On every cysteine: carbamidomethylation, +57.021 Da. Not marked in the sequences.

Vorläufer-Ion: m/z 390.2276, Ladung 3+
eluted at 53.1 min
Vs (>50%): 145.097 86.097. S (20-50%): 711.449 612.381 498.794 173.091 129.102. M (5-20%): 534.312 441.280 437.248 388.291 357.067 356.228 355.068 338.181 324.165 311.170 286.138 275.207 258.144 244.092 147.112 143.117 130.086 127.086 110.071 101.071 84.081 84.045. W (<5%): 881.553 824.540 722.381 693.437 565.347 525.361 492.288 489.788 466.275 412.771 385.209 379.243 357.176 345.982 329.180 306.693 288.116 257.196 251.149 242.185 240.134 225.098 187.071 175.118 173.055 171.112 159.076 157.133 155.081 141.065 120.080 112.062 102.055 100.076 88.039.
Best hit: TADGIVSHLKK [99%]
Molecular formula: C51H89N15O16; Error: -0.2 ppm; Backbone bonds with an ion: 9 of 10; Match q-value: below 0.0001; Observed mass: 1167.661 Da; Residues the ladder does not order: S7-H8
Labelled peaks:
145.097	a2
86.097	imm. L/I
711.449	y6
173.091	b2
498.794	y9++
612.381	y5
129.102	y1-H2O
147.112	y1
84.081	imm. K-NH3
441.280	y8++
286.138	int DGI
143.117	int GI-CO
534.312	y10++
130.086	y1-NH3
356.228	y6++
275.207	y2
437.248	int IVSH
244.092	int ADG
324.165	int VSH
338.181	int SHL
110.071	imm. H
388.291	y3
489.788	y9-H2O++
171.112	int GI
187.071	int AD
412.771	y7++
225.098	int SH
173.055	int DG
251.149	int HL
159.076	int AD-CO
466.275	int SHLK
155.081	b2-H2O
881.553	y8
306.693	y5++
357.176	int ADGI
379.243	int HLK
242.185	int LK
288.116	b3
693.437	y6-H2O
824.540	y7
88.039	imm. D
257.196	y2-H2O
385.209	int DGIV

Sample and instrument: Species in the dataset: Homo sapiens and Mus musculus. The protease here was trypsin. Spectra were acquired on Q Exactive.